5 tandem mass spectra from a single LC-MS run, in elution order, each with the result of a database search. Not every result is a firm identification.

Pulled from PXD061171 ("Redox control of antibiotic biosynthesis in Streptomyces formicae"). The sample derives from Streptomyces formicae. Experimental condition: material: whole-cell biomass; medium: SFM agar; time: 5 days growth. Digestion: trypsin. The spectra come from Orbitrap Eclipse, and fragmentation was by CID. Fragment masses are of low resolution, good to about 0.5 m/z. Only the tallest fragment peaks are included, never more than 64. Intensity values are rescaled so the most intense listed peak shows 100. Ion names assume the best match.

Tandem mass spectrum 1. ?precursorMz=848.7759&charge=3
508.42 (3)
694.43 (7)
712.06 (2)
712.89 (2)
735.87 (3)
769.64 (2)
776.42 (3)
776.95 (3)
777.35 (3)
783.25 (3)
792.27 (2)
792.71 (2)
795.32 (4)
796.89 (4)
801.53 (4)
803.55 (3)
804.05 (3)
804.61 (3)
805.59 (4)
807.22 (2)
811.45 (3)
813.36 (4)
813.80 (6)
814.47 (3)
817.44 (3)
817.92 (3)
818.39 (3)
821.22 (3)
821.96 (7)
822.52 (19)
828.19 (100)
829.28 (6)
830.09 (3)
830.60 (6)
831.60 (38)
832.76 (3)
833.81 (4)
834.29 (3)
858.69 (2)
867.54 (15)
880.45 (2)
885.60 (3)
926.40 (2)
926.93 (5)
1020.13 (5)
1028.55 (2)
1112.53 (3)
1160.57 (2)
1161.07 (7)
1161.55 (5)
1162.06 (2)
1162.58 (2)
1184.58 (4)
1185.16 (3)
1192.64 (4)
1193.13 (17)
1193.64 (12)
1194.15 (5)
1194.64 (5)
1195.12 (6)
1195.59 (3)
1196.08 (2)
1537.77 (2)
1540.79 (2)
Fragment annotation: nothing assigned
Proposed peptides: unidentified

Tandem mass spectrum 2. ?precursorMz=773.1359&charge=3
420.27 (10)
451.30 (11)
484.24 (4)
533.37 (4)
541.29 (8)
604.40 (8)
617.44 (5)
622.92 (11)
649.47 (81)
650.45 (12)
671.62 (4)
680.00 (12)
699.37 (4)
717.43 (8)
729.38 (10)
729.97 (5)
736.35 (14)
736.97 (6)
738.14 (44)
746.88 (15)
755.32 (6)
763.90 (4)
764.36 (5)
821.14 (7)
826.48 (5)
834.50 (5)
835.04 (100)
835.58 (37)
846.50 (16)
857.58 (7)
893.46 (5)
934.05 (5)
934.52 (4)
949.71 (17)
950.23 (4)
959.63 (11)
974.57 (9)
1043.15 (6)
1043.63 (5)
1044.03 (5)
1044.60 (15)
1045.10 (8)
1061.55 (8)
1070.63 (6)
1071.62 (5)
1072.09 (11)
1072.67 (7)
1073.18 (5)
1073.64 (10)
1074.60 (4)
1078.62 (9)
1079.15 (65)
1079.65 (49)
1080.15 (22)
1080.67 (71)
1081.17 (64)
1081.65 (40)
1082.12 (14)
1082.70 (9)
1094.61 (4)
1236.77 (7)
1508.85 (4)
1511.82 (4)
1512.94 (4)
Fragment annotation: nothing assigned
Proposed peptides: none found

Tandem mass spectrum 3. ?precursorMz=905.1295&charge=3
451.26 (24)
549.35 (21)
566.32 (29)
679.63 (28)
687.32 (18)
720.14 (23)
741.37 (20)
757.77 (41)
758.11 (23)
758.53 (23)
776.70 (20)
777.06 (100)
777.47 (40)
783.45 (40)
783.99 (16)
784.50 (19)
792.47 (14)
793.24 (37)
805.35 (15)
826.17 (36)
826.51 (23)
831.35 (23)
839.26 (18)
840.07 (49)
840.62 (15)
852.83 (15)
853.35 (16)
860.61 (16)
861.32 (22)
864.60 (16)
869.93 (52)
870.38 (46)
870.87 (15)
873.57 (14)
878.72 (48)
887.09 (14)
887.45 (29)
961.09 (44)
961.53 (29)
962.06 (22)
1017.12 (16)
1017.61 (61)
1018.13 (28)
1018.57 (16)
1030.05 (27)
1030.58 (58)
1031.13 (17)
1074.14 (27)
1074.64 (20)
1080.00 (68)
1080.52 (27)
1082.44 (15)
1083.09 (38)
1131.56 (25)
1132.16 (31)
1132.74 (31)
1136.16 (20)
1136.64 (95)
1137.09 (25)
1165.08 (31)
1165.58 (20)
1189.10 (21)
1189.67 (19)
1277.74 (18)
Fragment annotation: nothing assigned
Proposed peptides: no reliable match

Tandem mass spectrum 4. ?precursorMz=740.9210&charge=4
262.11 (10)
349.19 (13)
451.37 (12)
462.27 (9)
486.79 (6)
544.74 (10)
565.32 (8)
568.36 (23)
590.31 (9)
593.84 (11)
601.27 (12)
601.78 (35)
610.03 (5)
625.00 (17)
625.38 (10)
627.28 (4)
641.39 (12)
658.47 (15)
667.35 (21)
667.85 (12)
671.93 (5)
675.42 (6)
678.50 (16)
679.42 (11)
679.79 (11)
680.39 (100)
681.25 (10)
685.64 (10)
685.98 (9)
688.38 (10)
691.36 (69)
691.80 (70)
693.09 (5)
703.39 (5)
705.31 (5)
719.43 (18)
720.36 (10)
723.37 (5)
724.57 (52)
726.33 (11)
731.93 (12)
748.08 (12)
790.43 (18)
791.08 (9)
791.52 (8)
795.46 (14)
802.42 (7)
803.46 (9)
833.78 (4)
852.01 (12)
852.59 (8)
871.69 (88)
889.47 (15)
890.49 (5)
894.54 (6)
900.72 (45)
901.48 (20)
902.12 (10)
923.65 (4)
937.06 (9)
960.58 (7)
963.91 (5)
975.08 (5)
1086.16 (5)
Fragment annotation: nothing assigned
Proposed peptides: unassigned

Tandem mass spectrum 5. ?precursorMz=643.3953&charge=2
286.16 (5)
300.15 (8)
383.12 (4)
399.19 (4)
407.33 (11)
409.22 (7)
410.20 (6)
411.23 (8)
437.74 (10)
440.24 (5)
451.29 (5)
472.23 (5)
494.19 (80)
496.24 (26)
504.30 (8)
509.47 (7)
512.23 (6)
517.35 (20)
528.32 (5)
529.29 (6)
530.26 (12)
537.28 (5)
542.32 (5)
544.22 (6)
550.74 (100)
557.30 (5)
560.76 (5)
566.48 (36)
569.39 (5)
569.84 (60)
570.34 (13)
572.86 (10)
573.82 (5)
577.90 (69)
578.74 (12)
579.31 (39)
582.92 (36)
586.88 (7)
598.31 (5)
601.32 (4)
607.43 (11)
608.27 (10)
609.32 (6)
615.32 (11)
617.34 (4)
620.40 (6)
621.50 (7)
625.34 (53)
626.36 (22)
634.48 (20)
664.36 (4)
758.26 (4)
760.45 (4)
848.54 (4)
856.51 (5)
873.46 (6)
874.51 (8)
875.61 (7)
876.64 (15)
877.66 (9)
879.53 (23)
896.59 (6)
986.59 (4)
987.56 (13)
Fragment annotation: nothing assigned
Proposed peptides: no confident match